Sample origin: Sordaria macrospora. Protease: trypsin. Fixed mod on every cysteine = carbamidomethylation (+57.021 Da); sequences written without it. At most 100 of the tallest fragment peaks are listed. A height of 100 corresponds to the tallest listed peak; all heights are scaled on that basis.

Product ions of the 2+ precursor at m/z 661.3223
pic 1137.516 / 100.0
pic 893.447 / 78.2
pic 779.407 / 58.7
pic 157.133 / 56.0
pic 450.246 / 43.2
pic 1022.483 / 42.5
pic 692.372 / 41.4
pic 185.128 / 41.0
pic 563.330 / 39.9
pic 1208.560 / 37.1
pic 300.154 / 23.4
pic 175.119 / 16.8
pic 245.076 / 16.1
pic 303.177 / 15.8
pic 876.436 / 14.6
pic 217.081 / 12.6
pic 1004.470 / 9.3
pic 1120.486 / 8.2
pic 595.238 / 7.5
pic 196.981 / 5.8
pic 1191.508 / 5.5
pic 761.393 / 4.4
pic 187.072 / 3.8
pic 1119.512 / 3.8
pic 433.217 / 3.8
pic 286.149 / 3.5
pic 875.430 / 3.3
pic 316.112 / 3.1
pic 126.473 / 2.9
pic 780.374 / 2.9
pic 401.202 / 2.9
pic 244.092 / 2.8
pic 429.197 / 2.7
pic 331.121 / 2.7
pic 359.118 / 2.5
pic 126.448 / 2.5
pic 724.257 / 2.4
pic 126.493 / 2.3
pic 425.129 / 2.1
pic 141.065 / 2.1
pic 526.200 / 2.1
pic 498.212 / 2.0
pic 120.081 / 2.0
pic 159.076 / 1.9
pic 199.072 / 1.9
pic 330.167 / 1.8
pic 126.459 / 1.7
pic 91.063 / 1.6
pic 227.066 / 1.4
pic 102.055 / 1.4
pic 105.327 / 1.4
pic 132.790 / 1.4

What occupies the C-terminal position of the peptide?
That is arginine (R).

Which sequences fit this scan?
LADENSELFQR
How sure: secure, 99%
Alternatives: none found

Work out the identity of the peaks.
mz,ion
102.055,imm(E)
120.081,imm(F)
157.133,a2
159.076,internal AD-CO
175.119,y1
185.128,b2
187.072,internal AD
199.072,internal SE-H2O
217.081,internal SE
227.066,internal DE-H2O
244.092,internal EN
245.076,internal DE
286.149,y2-NH3
300.154,b3
303.177,y2
316.112,internal ADE
330.167,internal SEL
359.118,internal DEN
401.202,a4
429.197,b4
433.217,y3-NH3
450.246,y3
563.330,y4
692.372,y5
761.393,y6-H2O
779.407,y6
875.430,y7-H2O
893.447,y7
1004.470,y8-H2O
1022.483,y8
1119.512,y9-H2O
1120.486,y9-NH3
1137.516,y9
1208.560,y10

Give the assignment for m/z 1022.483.
It is y8 at m/z 1022.483: the last 8 residues (ENSELFQR), charge 1+.